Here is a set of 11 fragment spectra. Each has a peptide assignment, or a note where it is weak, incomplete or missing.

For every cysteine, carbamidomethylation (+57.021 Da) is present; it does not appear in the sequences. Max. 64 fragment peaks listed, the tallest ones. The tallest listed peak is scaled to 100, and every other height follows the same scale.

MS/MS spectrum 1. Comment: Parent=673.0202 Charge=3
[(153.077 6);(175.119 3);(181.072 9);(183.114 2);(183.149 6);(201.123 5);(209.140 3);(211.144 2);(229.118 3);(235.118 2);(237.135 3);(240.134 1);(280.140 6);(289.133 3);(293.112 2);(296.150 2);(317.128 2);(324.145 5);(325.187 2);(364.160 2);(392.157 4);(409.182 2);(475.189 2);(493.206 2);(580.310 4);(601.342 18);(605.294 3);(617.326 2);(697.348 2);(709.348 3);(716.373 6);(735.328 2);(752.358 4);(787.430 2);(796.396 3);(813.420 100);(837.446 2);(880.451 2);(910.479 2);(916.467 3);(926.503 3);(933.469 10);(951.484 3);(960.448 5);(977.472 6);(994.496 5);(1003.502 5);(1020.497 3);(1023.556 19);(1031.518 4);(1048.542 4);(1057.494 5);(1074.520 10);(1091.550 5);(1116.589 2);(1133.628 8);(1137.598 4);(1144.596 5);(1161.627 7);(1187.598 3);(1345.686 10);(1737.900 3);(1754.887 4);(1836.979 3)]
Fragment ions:
153.077,a1
175.119,y1
181.072,b1
183.149,int PL-CO
201.123,int VE-CO
211.144,int PL
229.118,int VE
280.140,b2
325.187,int NPL
409.182,b3
601.342,y5
716.373,y6
752.358,b6
796.396,y7-NH3
813.420,y7
880.451,b7
910.479,y16-NH3++
926.503,y8
977.472,b8-NH3
994.496,b8
1023.556,y9
1074.520,b9-NH3
1091.550,b9
1137.598,y10
1187.598,b10-NH3
1737.900,y15
1836.979,y16
Sequence: [Carbamyl]-HVETLEKNPLPDAQNIR (90%)
Protein's organism: Nematostella vectensis

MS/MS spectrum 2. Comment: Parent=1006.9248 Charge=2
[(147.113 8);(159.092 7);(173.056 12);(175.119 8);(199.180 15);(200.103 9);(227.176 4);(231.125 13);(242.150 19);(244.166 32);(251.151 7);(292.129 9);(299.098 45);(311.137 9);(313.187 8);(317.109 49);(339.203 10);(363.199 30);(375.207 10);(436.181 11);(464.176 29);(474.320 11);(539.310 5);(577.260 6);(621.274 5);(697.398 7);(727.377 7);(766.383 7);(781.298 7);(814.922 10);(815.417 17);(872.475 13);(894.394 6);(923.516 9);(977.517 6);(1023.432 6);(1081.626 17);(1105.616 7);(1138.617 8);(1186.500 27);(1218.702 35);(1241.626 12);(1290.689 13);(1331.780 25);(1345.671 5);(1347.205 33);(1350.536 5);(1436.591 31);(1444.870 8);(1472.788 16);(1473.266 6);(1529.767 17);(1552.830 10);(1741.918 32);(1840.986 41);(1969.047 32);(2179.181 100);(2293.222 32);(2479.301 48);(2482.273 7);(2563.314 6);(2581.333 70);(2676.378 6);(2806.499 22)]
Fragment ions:
147.113,y1
173.056,b1
244.166,y2
292.129,int SGF
299.098,b3-H2O
317.109,b3
375.207,y3
436.181,a4
464.176,b4
577.260,b5
621.274,y5
781.298,y6
894.394,y7
1023.432,y8
1186.500,y9
1436.591,y11
Sequence: [Carbamyl]-ESGFLSYYEICDMMPK (90%)
Protein's organism: Nematostella vectensis

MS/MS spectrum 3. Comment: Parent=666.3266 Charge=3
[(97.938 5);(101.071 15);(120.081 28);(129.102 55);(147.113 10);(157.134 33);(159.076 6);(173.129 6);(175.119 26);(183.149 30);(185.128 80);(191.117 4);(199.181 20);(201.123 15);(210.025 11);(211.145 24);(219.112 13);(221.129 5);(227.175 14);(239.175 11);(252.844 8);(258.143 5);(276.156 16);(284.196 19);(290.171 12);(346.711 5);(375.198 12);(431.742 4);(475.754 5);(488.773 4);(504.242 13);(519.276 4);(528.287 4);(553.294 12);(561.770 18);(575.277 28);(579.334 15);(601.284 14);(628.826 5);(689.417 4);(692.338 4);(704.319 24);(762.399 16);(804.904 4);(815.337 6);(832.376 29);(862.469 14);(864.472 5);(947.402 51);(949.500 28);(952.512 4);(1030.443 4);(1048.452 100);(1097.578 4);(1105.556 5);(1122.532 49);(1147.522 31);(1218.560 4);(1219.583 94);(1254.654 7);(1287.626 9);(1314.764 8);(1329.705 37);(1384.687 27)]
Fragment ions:
120.081,immonium F
157.134,a2
175.119,y1
185.128,b2
504.242,y8++
528.287,y4-NH3
561.770,y9++
692.338,y5
704.319,y12++
1122.532,y9
1218.560,y10-NH3
1287.626,b12-NH3
Sequence: LAFEKDGLDISDM[Oxidation]DRVR at M+1 (35%); or something else (65%)

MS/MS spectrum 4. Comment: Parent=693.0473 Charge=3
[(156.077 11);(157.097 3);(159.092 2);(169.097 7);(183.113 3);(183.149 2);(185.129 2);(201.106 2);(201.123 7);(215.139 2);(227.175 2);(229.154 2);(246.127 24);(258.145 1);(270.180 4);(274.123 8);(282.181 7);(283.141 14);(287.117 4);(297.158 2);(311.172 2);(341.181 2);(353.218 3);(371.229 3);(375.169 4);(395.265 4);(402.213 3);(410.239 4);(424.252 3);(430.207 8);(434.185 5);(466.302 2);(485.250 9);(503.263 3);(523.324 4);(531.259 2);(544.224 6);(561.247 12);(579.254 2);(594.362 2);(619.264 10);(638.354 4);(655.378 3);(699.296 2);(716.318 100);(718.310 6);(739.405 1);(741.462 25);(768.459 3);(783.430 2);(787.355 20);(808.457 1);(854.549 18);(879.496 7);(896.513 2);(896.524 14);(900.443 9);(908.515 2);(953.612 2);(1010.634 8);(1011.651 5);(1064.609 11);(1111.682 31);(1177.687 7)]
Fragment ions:
156.077,y1
157.097,b2
169.097,int AP
185.129,int AL
215.139,int LT
227.175,int LL
270.180,b3
282.181,int PAL
283.141,int PGQ
287.117,y2
297.158,int GAPA
353.218,b4-H2O
371.229,b4
395.265,int PALL
424.252,b5-H2O
430.207,int PGQF
434.185,y3
466.302,int PALLA
561.247,int PGQFM
619.264,y5
638.354,b7-NH3
655.378,b7
699.296,y6-NH3
716.318,y6
768.459,b8
787.355,y7
808.457,b9-NH3
879.496,b10-NH3
896.524,b10
900.443,y8
1064.609,b12
1177.687,b13
Sequence: GVLTANVLGAPALLAPGQFMH (99%)

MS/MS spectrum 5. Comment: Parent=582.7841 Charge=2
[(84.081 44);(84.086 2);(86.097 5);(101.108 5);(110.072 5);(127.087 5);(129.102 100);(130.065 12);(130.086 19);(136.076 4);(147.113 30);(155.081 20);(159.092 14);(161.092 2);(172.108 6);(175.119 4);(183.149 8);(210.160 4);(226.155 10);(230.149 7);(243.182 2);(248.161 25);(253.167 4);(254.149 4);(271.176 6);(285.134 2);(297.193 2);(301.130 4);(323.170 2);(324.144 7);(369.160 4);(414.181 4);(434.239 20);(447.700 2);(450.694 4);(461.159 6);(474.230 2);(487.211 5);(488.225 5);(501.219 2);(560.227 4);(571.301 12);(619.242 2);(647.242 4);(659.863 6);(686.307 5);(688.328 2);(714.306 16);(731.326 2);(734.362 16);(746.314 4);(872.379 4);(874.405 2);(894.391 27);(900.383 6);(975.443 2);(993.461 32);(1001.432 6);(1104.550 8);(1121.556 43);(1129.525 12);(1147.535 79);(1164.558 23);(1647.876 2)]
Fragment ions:
84.081,immonium K-NH3
101.108,immonium K
110.072,immonium H
129.102,y1-H2O
130.086,y1-NH3
136.076,immonium Y
147.113,y1
159.092,immonium W
172.108,b1
230.149,y2-H2O
243.182,a2
248.161,y2
253.167,b2-H2O
254.149,b2-NH3
271.176,b2
414.181,b3-NH3
434.239,y3
447.700,y6++
450.694,b6-NH3++
461.159,int CYH
487.211,int YHW
488.225,y7-H2O++
501.219,b7-NH3++
560.227,int VCYH
571.301,y4
647.242,int CYHW
714.306,b5-NH3
731.326,b5
734.362,y5
894.391,y6
900.383,b6-NH3
975.443,y7-H2O
993.461,y7
1001.432,b7-NH3
1164.558,precursor
Sequence: [Carbamyl]-KVCYHWTK (90%)

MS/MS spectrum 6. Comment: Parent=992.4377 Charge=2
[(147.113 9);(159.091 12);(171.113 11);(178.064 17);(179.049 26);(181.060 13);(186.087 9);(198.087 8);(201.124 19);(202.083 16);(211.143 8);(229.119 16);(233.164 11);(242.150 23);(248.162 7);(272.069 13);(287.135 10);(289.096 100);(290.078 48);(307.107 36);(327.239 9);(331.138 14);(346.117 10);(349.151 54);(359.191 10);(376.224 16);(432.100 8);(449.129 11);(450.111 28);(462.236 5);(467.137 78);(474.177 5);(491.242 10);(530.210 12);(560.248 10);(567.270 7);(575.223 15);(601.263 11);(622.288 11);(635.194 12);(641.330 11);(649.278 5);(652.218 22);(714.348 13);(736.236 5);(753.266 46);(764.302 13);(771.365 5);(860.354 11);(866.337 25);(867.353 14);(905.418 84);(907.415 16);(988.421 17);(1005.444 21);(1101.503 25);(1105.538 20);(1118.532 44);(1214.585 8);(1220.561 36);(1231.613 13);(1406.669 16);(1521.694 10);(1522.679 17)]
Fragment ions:
171.113,b2
179.049,y1
186.087,int GQ
201.124,int ID-CO
229.119,int ID
242.150,b3
287.135,int TGQ
289.096,y2-H2O
290.078,y2-NH3
307.107,y2
346.117,int GQC
449.129,y3-H2O
450.111,y3-NH3
467.137,y3
474.177,int GQCQ
635.194,y5-NH3
652.218,y5
714.348,b7-NH3
736.236,y6-NH3
753.266,y6
988.421,b9-NH3
1005.444,b9
1101.503,b10-NH3
1118.532,b10
1214.585,b11-NH3
1231.613,b11
Sequence: IGAIDNFCNILTGQCQC (99%)
Protein's organism: Nematostella vectensis

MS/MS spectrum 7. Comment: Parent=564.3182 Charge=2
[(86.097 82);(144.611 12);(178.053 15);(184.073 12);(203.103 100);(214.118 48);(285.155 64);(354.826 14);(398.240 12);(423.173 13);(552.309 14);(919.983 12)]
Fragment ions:
86.097,immonium L/I
203.103,y2
214.118,b2
285.155,b3
398.240,b4
552.309,b6-H2O
Sequence: [Carbamyl]-GIAIATLIEPS (40%); or something else (60%)

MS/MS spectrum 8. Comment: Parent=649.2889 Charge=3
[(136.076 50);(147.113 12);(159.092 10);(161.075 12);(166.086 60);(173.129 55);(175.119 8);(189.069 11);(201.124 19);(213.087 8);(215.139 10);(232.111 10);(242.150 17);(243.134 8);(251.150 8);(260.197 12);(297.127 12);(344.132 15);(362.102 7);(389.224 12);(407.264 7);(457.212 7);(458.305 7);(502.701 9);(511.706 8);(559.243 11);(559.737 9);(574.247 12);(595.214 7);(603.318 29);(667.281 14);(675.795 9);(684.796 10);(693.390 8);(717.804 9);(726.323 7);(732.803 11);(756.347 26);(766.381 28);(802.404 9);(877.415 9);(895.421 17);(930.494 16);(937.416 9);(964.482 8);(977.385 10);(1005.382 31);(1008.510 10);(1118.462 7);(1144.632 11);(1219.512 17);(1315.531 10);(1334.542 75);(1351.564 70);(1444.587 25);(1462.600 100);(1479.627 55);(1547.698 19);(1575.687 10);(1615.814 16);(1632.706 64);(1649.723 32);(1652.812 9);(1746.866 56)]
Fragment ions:
159.092,immonium W
161.075,int GM-CO
166.086,y1
189.069,int GM
215.139,int IT
242.150,int QI
251.150,int HI
297.127,y2
502.701,b9-H2O++
511.706,b9++
559.243,b10-H2O++
559.737,b10-NH3++
595.214,b6-NH3
667.281,b12-H2O++
1005.382,b9-NH3
1118.462,b10-NH3
1219.512,b11-NH3
1334.542,b12-NH3
1351.564,b12
1462.600,b13-NH3
1479.627,b13
1575.687,b14-NH3
1632.706,b15-NH3
1649.723,b15
Sequence: QGSSHDWSHITDQIGMF (85%); or something else (15%)
Protein's organism: Nematostella vectensis

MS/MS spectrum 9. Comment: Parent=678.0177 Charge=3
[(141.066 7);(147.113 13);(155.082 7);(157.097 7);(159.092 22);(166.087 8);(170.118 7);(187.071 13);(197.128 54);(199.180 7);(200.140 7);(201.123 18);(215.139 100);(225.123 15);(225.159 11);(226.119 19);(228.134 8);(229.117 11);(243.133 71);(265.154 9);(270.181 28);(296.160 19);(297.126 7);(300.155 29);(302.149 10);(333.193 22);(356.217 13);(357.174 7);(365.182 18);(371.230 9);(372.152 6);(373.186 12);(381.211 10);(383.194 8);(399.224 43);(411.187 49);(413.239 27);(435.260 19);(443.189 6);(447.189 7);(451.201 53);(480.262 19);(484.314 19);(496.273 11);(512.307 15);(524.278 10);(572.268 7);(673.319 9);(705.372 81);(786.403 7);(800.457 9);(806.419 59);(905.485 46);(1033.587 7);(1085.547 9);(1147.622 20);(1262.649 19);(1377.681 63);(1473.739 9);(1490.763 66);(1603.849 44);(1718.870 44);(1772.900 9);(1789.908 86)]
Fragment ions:
147.113,y1
159.092,immonium W
187.071,int AD
201.123,int VT
215.139,a2
225.123,b2-H2O
226.119,int PQ
229.117,int DL
243.133,b2
296.160,b3-H2O
300.155,int IAD
333.193,y2
373.186,int PQF
411.187,b4-H2O
413.239,int IADL
480.262,y3
705.372,y5
806.419,y6
905.485,y7
1033.587,y8
1147.622,y9
1262.649,y10
1377.681,y11
1473.739,y12-NH3
1490.763,y12
1603.849,y13
1718.870,y14
1772.900,y15-NH3
1789.908,y15
Sequence: EIADLLDDNKVTPQFWK (75%); or something else (25%)

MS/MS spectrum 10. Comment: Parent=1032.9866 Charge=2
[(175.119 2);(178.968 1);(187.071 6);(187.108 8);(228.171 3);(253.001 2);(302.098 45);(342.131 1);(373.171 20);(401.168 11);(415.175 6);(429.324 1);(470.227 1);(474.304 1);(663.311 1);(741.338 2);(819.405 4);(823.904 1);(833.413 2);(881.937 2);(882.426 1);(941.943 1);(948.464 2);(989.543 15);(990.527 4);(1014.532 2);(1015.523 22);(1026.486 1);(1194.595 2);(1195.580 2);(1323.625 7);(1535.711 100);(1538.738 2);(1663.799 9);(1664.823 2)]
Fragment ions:
187.071,b2
228.171,int VK
302.098,b3
342.131,int PDE
373.171,a4
401.168,b4
470.227,int KPDE
663.311,y6
741.338,b7
819.405,y7
823.904,y14-NH3++
881.937,y15++
941.943,b17++
948.464,y8
1194.595,y10
1323.625,y11
1535.711,y13
1538.738,b14-NH3
1663.799,y14
Sequence: GEDVKPDEFVERPGNVNY at M+1 (99%)
Protein's organism: Nematostella vectensis

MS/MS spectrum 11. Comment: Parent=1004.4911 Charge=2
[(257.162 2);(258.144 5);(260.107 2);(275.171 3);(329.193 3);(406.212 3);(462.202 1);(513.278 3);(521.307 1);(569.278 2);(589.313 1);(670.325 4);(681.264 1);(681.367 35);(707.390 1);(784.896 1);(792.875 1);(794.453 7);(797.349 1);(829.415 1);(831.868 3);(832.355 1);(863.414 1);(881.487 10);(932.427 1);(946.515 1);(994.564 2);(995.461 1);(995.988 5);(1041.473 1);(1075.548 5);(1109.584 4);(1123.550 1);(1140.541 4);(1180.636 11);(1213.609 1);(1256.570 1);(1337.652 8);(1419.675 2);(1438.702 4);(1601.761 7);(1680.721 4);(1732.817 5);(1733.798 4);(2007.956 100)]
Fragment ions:
257.162,y2-H2O
258.144,y2-NH3
275.171,y2
329.193,b3
406.212,y3
569.278,y4
589.313,b5
670.325,y5
792.875,b13-NH3++
932.427,y7
946.515,b8
995.461,precursor-NH3++
1075.548,b9
1337.652,b11
1438.702,b12
1601.761,b13
1732.817,b14
Sequence: ATRPYPFIEFDTYMQK at M+1 (99%)
Protein's organism: Nematostella vectensis

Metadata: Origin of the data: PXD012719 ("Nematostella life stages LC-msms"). Source species: Nematostella vectensis. The sample was digested using trypsin. Acquisition was done on Q Exactive. Fragments with a clear isotope pattern were recalculated as singly charged ions.